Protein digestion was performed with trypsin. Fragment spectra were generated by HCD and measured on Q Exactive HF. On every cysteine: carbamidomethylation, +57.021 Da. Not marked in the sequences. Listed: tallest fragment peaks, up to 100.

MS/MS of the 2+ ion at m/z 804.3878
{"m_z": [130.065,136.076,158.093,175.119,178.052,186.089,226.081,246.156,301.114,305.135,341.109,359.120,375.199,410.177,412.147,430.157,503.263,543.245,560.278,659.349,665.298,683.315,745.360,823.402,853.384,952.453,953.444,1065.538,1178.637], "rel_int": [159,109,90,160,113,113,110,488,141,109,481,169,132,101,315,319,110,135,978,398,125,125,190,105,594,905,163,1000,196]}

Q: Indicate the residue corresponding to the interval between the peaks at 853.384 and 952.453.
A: The gap amounts to 99.069; the matching residue is valine (V) at residue mass 99.068.

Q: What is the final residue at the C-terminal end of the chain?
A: R, arginine.

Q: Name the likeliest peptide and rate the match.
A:
- ENDAIIVCTGSTTAR (very strong, 99%)

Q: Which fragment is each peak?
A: y1-NH3 = 158.093, y1 = 175.119, b2-H2O = 226.081, y2 = 246.156, int NDA = 301.114, b3-H2O = 341.109, b3 = 359.120, b4-H2O = 412.147, b4 = 430.157, b5 = 543.245, y8 = 853.384, y9 = 952.453, y10 = 1065.538

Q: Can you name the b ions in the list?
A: b3, b4 and b5.

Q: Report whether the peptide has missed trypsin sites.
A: No, none.

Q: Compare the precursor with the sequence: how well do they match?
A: -0.6 ppm, based on a calculated m/z of 804.3883.